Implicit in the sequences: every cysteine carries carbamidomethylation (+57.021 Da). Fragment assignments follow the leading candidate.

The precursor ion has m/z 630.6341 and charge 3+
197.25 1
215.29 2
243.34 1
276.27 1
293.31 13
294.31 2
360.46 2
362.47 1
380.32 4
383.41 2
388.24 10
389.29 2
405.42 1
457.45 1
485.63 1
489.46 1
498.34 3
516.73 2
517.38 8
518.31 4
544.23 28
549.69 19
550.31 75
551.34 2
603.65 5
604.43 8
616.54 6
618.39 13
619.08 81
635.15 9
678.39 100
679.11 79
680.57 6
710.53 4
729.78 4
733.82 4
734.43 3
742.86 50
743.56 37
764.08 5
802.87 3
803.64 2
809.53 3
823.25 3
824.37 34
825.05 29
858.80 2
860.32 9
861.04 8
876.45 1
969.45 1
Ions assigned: 383.41 is y3 +AHR; 498.34 is y4 +D; 710.53 is y6 +LV; 809.53 is y7 +V; 969.45 is y8 +C; 635.15 is y11 2+ +PAM; 678.39 is y12 2+ +S; 742.86 is y13 2+ +E; 824.37 is y14 2+ +Y; 550.31 is y14 3+; 733.82 is y13-H2O 2+; 388.24 is b3-H2O; 517.38 is b4-H2O; 604.43 is b5-H2O; 389.29 is b3-H2O 13C; 518.31 is b4-H2O 13C
Top hit: EIYESPAMCVLVDAHR
ID confidence: 99%
Precursor error: -0.4 ppm
Backbone bonds with an ion: 9 of 15
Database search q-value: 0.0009
Neutral mass: 1888.880 Da
Residues whose order the peaks leave open: E1-I2, P6-M8, L11-V12, A14-R16

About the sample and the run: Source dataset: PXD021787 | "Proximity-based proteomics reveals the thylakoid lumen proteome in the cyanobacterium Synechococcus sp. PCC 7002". Species in the dataset: Synechococcus sp. and Picosynechococcus sp. PCC 7002. Sample details: strain: PCC 7002; material: cells; medium: A+ medium, 37 °C, continuous light; treatment: biotin-phenol 2.5 mM 30 min then H2O2 10 mM 1 min (APEX2 labelling); extract: streptavidin enrichment of biotinylated proteins, on-bead trypsin digest. Proteolysis was carried out with trypsin. MS instrument: Q Exactive HF-X. The fragment scans are low resolution (about ±0.5 m/z).